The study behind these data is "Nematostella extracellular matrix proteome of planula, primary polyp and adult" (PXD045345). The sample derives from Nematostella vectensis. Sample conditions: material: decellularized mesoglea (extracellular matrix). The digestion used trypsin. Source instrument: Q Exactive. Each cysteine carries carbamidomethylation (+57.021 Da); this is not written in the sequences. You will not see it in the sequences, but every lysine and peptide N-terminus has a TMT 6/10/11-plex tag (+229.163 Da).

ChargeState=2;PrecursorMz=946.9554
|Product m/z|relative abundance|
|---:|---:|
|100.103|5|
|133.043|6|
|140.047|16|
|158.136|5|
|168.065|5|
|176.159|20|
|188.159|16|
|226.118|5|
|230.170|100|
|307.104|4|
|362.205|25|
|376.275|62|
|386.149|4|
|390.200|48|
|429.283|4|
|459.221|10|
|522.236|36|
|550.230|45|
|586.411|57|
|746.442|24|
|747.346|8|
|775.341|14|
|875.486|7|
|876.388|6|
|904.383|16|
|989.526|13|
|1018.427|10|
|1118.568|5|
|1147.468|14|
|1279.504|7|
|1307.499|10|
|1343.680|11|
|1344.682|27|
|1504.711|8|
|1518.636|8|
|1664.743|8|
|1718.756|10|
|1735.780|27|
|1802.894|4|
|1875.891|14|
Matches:
1) CCPQENECPLK (prob. 0.99)
Theoretical neutral mass: 1891.8996 Da; Precursor error: -1.8 ppm; Intensity explained: 74%; Bonds covered: 8 of 10; Precursor neutral mass: 1891.896 Da; Order not shown by the fragments: P3-Q4, P9-L10
Peaks accounted for: [(376.28, "y1+"), (586.41, "y3+"), (746.44, "y4+"), (875.49, "y5+"), (989.53, "y6+"), (1118.57, "y7+"), (1343.68, "y9+"), (390.20, "b1+"), (550.23, "b2+"), (775.34, "b4+"), (904.38, "b5+"), (1018.43, "b6+"), (1147.47, "b7+"), (1307.50, "b8+"), (362.21, "a1+"), (522.24, "a2+"), (747.35, "a4+"), (876.39, "a5+"), (1279.50, "a8+"), (226.12, "internal-PQ"), (386.15, "internal-CPQ"), (133.04, "immonium C(cam)"), (230.17, "tag ion")]